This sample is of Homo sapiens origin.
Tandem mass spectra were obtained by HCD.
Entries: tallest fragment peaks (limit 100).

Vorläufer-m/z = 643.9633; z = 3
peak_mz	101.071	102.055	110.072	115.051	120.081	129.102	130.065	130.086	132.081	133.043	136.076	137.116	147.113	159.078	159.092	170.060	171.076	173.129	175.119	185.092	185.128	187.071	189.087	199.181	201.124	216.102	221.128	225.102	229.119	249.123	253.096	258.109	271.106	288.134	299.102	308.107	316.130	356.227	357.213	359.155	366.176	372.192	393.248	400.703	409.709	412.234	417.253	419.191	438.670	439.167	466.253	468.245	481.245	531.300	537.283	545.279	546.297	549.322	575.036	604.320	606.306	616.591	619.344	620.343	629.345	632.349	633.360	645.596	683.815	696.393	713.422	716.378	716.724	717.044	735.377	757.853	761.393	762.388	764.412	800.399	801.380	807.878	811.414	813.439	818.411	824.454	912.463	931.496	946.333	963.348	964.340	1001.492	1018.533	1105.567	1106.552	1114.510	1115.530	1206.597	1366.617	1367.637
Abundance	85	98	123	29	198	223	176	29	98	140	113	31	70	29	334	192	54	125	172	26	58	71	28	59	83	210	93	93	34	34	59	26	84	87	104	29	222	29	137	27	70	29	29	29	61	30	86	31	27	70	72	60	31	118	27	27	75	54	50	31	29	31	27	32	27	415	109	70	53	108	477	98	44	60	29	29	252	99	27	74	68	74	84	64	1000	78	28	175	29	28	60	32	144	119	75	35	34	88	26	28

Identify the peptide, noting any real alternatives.
WETFC[Carbamidomethyl]TSSLGETNKRN
Confidence: 99%

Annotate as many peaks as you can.
102.055 Imm-E
115.051 y1-H2O
120.081 Imm-F
133.043 Imm-C(cam)
159.078 int GE-CO
159.092 Imm-W
171.076 int TS-H2O
173.129 int SL-CO
187.071 int GE
189.087 int TS
201.124 int SL
221.128 int TF-CO
249.123 int TF
288.134 a2
308.107 int FC[Carbamidomethyl]
316.130 b2
372.192 y6-H2O++
400.703 y7-H2O++
409.709 y7++
417.253 y3
466.253 y8++
531.300 y4
632.349 y5
683.815 y12++
761.393 y6
800.399 y7-H2O
801.380 y7-NH3
807.878 y14++
818.411 y7
931.496 y8
1001.492 y9-NH3
1018.533 y9
1105.567 y10
1206.597 y11
1366.617 y12

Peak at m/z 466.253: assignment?
m/z 466.253: y8++, the last 8 residues (LGETNKRN), charge 2+.

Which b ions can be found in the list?
b2.

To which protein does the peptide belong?
Serine/threonine-protein phosphatase 6 regulatory subunit 3 (PPP6R3, Q5H9R7), residues 496 to 511.